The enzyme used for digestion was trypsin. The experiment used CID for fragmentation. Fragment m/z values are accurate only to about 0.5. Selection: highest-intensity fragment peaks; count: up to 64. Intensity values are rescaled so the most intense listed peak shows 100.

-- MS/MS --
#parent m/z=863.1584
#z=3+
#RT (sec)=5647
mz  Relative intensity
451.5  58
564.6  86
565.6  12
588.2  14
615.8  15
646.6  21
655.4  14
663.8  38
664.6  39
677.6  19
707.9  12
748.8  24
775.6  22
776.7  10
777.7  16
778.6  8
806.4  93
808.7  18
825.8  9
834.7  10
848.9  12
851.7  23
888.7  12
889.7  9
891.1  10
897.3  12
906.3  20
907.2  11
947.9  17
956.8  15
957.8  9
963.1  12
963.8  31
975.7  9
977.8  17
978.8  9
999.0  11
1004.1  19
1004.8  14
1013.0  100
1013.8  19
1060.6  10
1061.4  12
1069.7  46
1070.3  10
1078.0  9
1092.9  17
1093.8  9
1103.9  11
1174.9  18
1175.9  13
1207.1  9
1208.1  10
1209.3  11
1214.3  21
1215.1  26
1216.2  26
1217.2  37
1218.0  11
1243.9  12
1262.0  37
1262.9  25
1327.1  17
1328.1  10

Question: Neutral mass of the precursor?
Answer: First m/z − 1.00728, then × 3: 2586.453 Da.

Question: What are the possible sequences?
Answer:
- [TMTpro]-ELVELSQASPHDISNVLK[TMTpro] (0.99)

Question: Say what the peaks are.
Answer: 451.5 y_1; 564.6 y_2; 565.6 y_2+i; 615.8 y_8^2; 646.6 b_3; 663.8 y_3; 748.8 b_11^2; 775.6 b_4; 776.7 b_4+i; 777.7 y_4; 778.6 y_4+i; 806.4 b_12^2; 888.7 b_5; 889.7 b_5+i; 897.3 b_14-18^2; 906.3 b_14^2; 975.7 b_6; 977.8 y_6; 978.8 y_6+i; 1013.0 b_16^2; 1078.0 y_17^2; 1092.9 y_7; 1093.8 y_7+i; 1103.9 b_7; 1174.9 b_8; 1175.9 b_8+i; 1262.0 b_9; 1262.9 b_9+i; 1327.1 y_9; 1328.1 y_9+i

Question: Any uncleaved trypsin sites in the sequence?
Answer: Count: 0.